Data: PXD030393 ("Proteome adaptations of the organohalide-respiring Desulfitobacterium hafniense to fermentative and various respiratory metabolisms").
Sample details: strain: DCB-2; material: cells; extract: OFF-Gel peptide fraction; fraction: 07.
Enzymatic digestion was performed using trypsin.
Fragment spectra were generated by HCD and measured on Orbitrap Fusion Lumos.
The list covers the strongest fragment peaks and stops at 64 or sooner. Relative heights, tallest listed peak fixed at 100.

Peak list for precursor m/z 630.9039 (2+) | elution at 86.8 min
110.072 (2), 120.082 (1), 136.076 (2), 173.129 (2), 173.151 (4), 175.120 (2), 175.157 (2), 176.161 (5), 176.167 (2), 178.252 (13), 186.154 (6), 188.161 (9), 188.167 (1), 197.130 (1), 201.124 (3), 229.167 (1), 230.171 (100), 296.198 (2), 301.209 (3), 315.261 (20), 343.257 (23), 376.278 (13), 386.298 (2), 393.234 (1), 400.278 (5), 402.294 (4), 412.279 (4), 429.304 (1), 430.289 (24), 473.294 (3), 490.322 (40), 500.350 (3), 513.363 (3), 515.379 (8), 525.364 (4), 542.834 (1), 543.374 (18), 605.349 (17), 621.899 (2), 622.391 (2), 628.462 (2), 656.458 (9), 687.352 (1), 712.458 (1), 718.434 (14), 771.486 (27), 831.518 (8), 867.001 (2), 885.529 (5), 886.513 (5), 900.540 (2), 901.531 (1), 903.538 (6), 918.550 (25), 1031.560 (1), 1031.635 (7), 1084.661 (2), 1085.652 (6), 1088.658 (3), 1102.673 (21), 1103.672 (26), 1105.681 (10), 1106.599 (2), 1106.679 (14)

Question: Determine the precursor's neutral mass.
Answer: Multiplying (m/z − 1.00728) by 2 gives a neutral mass of 1259.793 Da.

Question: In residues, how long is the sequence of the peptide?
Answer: It has 7 residues.

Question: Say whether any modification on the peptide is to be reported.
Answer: Yes, the peptide has a TMT 6/10/11-plex tag on the N-terminus and a TMT 6/10/11-plex tag on K7.

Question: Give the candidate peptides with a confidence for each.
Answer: {"(tmt)-ISLIDNK(tmt)": "secure, 99%"}

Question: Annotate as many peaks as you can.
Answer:
  173.129 int(SL-CO)
  201.124 int(SL)
  230.171 tag ion
  315.261 a1
  343.257 b1
  376.278 y1
  402.294 a2
  412.279 b2-H2O
  430.289 b2
  473.294 y2-NH3
  490.322 y2
  515.379 a3
  525.364 b3-H2O
  543.374 b3
  605.349 y3
  621.899 parent-H2O^2
  622.391 parent-NH3^2
  628.462 a4
  656.458 b4
  718.434 y4
  771.486 b5
  831.518 y5
  885.529 b6
  900.540 y6-H2O
  901.531 y6-NH3
  918.550 y6

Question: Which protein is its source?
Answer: O-antigen polymerase (Dhaf_4478, B8FWI1), residues 432 to 438.

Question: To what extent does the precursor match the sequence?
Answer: The expected m/z is 630.9000, making the error +6.2 ppm.

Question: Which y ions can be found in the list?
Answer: y1, y2, y3, y4, y5 and y6.

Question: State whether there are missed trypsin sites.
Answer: None present.